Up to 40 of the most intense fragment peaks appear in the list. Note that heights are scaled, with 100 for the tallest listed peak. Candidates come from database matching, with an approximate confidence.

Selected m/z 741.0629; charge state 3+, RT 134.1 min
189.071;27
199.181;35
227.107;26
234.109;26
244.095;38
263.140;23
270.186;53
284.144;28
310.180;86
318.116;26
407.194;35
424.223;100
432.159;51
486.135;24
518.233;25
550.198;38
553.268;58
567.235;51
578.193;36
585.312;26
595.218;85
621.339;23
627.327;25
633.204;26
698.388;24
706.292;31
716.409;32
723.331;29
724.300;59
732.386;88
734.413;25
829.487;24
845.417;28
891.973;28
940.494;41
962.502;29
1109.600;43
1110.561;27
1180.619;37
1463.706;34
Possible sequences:
- GVIYVPEPWAFYTLHVSSR (90%)
Modifications: none | Chemical formula: C107H153N25O27 | Calculated mass: 2220.1368 Da | Matched intensity: 18% | Organism: Homo sapiens | Neutral mass: 2220.167 Da | Cleavage: one end was not made by the enzyme
Interpreted peaks:
y5: 585.312
y6: 698.388
y8: 962.502
y10: 1180.619
y12^2: 732.386
y14^2: 845.417
b3: 270.186

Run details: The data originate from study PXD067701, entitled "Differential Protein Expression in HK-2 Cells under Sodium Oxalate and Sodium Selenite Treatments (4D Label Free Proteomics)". Taxon: Homo sapiens. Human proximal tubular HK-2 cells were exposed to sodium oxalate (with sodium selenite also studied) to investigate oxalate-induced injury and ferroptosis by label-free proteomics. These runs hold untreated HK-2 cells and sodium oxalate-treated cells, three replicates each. Sample details: strain: HK-2; material: cells. Proteolysis: trypsin. MS2 spectra: HCD, acquired on Q Exactive.